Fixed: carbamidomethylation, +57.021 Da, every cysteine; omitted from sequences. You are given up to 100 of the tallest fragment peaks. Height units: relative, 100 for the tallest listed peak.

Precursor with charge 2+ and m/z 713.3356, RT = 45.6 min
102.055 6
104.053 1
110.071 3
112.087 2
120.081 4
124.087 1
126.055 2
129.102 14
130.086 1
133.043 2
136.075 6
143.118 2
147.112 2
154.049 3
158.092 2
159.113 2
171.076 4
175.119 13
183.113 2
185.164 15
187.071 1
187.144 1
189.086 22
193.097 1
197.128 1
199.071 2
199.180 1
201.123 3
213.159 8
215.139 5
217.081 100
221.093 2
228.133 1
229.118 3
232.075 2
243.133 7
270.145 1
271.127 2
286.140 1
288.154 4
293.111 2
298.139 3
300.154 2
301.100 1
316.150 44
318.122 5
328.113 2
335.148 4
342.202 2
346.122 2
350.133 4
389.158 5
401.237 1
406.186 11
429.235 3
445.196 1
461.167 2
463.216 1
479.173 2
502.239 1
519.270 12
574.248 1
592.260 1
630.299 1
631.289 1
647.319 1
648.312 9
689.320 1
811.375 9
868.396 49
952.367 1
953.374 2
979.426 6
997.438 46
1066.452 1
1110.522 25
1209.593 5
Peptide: SEVIEGYEIACR (confident, 99%)
Modifications: only the fixed ones; Monoisotopic mass: 1424.6606 Da; Error: -2.8 ppm; Explained intensity: 87%; Organism: Homo sapiens; Residues the ladder does not order: S1-E2
Peak labels: imm. E 102.055; imm. R-NH3 112.087; imm. C(cam) 133.043; imm. Y 136.075; y1-NH3 158.092; y1 175.119; int(VI-CO) 185.164; int(EG) 187.071; a2 189.086; int(GY-CO) 193.097; b2-H2O 199.071; int(EV-CO) 201.123; int(VI) 213.159; int(IE-CO) 215.139; b2 217.081; int(GY) 221.093; int(EV) 229.118; int(AC) 232.075; int(IE) 243.133; a3 288.154; int(YE) 293.111; b3-H2O 298.139; int(IEG) 300.154; b3 316.150; y2-NH3 318.122; y2 335.148; int(EVI) 342.202; int(EGY) 350.133; y3-NH3 389.158; a4 401.237; y3 406.186; b4 429.235; int(IEGY) 463.216; int(EGYE) 479.173; y4-NH3 502.239; y4 519.270; y5-H2O 630.299; y5-NH3 631.289; y5 648.312; y6 811.375; y7 868.396; y8-H2O 979.426; y8 997.438; y9 1110.522; y10 1209.593

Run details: This one is from Homo sapiens. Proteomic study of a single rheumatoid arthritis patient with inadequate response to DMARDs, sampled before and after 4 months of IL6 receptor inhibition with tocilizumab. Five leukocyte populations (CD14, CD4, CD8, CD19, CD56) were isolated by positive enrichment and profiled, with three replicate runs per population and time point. Sample conditions: clinical group: rheumatoid arthritis; material: CD14+ monocytes; treatment: tocilizumab; time: 4 months; method: LC-MS/MS Q Exactive. Dissociation method: HCD.